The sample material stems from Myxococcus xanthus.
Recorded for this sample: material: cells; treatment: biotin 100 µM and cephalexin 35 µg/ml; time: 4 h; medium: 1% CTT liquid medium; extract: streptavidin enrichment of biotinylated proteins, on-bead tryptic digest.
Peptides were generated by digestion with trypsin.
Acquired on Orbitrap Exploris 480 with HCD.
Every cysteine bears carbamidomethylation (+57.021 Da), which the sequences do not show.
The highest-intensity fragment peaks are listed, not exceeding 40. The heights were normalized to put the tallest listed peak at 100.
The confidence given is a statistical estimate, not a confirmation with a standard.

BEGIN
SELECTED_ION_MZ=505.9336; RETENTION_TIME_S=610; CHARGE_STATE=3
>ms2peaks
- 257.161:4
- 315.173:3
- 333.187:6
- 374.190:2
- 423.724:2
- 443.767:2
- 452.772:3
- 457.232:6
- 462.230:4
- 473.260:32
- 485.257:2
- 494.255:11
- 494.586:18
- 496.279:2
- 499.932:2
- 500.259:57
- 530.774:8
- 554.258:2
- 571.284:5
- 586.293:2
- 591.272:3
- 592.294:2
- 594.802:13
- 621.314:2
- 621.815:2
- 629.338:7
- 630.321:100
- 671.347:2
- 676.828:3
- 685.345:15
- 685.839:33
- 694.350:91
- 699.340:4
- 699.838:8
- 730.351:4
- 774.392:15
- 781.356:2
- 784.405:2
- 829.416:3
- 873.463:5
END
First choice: KQAQDVVREEASR
Confidence: 99%
Modifications: none | Elemental formula: C61H106N22O23 | Error: -0.8 ppm | Share of listed intensity explained: 81% | Bond coverage: 11 of 12 | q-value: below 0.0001 | Species: Myxococcus xanthus | Observed mass: 1514.779 Da | Stretches of unproven order: A11-S12
Fragment matches:
257.161  b2
333.187  y3
374.190  y6 2+
423.724  y7 2+
462.230  y4
473.260  y8 2+
499.932  prec-H2O 3+
500.259  prec-NH3 3+
530.774  y9 2+
554.258  b5-NH3
571.284  b5
586.293  y10-NH3 2+
591.272  y5
594.802  y10 2+
621.314  y11-H2O 2+
621.815  y11-H2O 2+ isotope
630.321  y11 2+
671.347  b12 2+
685.345  y12-H2O 2+
685.839  y12-NH3 2+
694.350  y12 2+
730.351  y6-NH3
829.416  y7-NH3